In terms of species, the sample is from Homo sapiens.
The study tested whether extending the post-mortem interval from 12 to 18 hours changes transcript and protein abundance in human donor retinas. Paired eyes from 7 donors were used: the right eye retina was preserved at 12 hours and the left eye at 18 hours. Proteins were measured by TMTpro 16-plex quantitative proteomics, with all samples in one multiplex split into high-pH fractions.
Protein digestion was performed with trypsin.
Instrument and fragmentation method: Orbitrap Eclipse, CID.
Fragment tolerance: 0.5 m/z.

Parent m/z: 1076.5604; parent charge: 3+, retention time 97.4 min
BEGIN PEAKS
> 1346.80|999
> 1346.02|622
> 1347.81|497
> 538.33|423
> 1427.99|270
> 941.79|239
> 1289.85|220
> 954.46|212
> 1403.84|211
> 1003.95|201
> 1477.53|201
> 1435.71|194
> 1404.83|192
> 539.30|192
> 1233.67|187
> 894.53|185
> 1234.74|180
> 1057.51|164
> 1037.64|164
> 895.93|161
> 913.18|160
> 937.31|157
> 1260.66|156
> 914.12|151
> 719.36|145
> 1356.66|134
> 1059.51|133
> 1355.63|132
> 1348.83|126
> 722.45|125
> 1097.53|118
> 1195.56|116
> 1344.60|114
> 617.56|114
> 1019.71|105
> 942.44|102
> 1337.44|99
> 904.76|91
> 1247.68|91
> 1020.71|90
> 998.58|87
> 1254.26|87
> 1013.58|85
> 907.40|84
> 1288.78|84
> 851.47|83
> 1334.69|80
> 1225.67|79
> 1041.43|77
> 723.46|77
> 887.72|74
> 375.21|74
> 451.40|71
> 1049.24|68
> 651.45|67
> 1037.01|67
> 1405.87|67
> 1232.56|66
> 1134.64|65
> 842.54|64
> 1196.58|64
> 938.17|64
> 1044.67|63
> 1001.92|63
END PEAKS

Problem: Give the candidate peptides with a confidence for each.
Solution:
1) (tmtpro)-SLSVNTLDVLGPC(cam)LVC(cam)GTDAEAIYVTR | 0.99

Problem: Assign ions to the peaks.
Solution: 375.21 = y3, 538.33 = y4, 651.45 = y5, 722.45 = y6, 851.47 = y7, 1037.64 = y9, 1195.56 = y11, 1355.63 = y12, 913.18 = y16++, 941.79 = y17++, 1019.71 = b7, 1134.64 = b8, 1233.67 = b9, 617.56 = b9++, 1346.80 = b10, 1403.84 = b11, 887.72 = b14++, 937.31 = b15++, 1346.02 = b23++, 539.30 = y4 M+1, 723.46 = y6 M+1, 1196.58 = y11 M+1, 1234.74 = b9 M+1, 1347.81 = b10 M+1, 1356.66 = y12 M+1, 1404.83 = b11 M+1

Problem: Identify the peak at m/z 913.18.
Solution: It is y16++ at m/z 913.18: the last 16 residues (PCLVCGTDAEAIYVTR), charge 2+.

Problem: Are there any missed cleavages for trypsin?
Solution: None.

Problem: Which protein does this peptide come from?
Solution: Nucleoporin Nup43 (NUP43, Q8NFH3), residues 350 to 376.

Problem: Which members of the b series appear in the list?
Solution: b7, b8, b9, b10, b11, b14, b15 and b23.